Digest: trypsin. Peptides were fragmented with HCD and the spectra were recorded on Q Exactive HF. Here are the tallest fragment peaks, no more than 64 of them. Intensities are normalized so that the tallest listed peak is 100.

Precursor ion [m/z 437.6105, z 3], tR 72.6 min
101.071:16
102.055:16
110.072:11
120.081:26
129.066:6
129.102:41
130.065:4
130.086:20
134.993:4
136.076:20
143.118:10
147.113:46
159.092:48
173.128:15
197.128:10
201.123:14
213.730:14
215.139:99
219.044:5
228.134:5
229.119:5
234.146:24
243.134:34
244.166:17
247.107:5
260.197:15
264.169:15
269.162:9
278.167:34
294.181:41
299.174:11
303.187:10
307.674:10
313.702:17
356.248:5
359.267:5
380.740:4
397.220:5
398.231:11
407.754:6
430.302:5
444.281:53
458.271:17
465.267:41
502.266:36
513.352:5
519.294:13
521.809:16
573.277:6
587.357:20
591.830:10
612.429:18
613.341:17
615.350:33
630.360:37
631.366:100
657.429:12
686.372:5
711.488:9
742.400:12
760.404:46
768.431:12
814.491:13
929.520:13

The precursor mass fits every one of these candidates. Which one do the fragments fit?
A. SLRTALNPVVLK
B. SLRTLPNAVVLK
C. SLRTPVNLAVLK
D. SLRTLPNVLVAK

Best fit: C
b and y ion matches: 5 for A, 5 for B, 9 for C and 4 for D.

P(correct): 99%
Labelled peaks: 147.113: y1+; 260.197: y2+; 359.267: y3+; 430.302: y4+; 657.429: y6+; 201.123: b2+; 458.271: b4+; 278.167: b5++; 768.431: b7+; 129.102: y1-H2O+; 130.086: y1-NH3+; 269.162: b5-H2O++; 173.128: a2+